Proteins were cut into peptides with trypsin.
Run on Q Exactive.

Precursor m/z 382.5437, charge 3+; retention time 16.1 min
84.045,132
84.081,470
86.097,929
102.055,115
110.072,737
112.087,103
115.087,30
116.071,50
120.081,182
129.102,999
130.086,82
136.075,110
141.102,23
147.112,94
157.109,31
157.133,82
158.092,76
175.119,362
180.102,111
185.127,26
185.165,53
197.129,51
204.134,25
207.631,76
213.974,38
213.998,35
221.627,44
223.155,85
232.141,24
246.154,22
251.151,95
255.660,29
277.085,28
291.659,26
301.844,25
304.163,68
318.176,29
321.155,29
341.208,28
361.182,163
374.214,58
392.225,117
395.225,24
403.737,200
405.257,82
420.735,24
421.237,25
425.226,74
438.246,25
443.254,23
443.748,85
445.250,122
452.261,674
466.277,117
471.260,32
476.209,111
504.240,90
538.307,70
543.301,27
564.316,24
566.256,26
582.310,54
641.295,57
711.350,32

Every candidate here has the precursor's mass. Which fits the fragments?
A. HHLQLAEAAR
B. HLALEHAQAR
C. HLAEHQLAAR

The answer is HLALEHAQAR, option B. Ion matches (b and y): 2 for A, 9 for B and 3 for C.

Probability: 99%
Fragment matches: 175.119 (y1); 246.154 (y2); 374.214 (y3); 445.250 (y4); 582.310 (y5); 291.659 (y5²⁺); 711.350 (y6); 251.151 (b2); 564.316 (b5); 157.109 (y1-H2O); 158.092 (y1-NH3); 223.155 (a2); 84.045 (E-H2O immonium); 86.097 (L/I immonium); 102.055 (E immonium); 110.072 (H immonium); 112.087 (R-NH3 immonium)